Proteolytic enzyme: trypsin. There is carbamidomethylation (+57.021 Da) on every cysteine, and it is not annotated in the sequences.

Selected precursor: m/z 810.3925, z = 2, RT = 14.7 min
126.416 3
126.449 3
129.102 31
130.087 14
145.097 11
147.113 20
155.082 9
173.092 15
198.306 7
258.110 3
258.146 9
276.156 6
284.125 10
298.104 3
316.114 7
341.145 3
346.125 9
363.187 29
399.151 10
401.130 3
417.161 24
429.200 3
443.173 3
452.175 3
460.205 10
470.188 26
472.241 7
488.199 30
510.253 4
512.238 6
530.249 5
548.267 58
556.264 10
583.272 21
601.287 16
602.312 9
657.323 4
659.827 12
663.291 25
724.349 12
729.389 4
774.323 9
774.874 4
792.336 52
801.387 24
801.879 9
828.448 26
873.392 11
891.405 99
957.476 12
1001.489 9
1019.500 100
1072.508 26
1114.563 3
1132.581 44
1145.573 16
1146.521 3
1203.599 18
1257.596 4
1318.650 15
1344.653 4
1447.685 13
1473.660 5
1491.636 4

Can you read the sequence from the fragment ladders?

The precursor, m/z 810.3925 with charge state 2+, has neutral mass 1618.770 Da.

Reading from the C-terminal end, the y series starts at water plus a proton (19.018):
y1 147.113: +128.095 = K
y2 276.156: +129.043 = E
y3 363.187: +87.031 = S
y5 548.267: +185.080 = maybe A + N, or G + Q; order not shown
y6 663.291: +115.024 = D
y7 792.336: +129.045 = E
y8 891.405: +99.069 = V
y9 1019.500: +128.095 = K
y10 1132.581: +113.081 = L/I
y? 1318.650: +186.069 = maybe W, or A + D, or E + G; order not shown
y? 1447.685: +129.035 = E
The gap from the last y ion to the whole peptide (MH+) is 172.09, which corresponds to maybe A + T; order not shown

From the N-terminus, the b series, with one proton (1.007) as its origin:
b2 173.092: +172.085 = maybe A + T; order not shown
b4 417.161: +244.069 = maybe D + E, or M(+15.99) + P; order not shown
b5 488.199: +71.038 = A
b6 601.287: +113.088 = L/I
b8 828.448: +227.161 = maybe K + V; order not shown
b9 957.476: +129.028 = E
b10 1072.508: +115.032 = D
b12 1257.596: +185.088 = maybe A + N, or G + Q; order not shown
b14 1473.660: +216.064 = maybe D + T, or E + S; order not shown
Interval from the last b ion to the full peptide (MH+ less H2O): 128.11 = K

From b 417.161, y 1318.650 and the neutral mass: 115.03 = D

Together the steps give [172.085]EDALKVED[185.088]SEK, with each open stretch written as its mass. L = Leu or Ile.

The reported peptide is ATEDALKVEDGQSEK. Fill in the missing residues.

172.085 Da is AT, whose residues add up to 172.085.
185.088 Da is GQ, whose residues add up to 185.080.
Its calculated mass is 1618.769 Da, and the precursor gives 1618.770.

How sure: 0.99
Ion assignments: y1-H2O = 129.10; y1-NH3 = 130.09; a2 = 145.10; y1 = 147.11; b2-H2O = 155.08; b2 = 173.09; y2-H2O = 258.15; y2 = 276.16; b3-H2O = 284.13; int EDA-H2O = 298.10; int EDA = 316.11; int TED = 346.13; y3 = 363.19; b4-H2O = 399.15; b4 = 417.16; int EDAL = 429.20; a5 = 460.21; b5-H2O = 470.19; int KVED = 472.24; b5 = 488.20; y9^2 = 510.25; y5-H2O = 530.25; y5 = 548.27; b11-H2O^2 = 556.26; b6-H2O = 583.27; b6 = 601.29; y11^2 = 602.31; y12^2 = 659.83; y6 = 663.29; y13^2 = 724.35; y7-H2O = 774.32; y14^2 = 774.87; y7 = 792.34; p-H2O^2 = 801.39; p-NH3^2 = 801.88; b8 = 828.45; y8-H2O = 873.39; y8 = 891.41; b9 = 957.48; y9-H2O = 1001.49; y9 = 1019.50; b10 = 1072.51; y10-H2O = 1114.56; y10 = 1132.58; b12 = 1257.60; y12 = 1318.65; y13 = 1447.69; b14 = 1473.66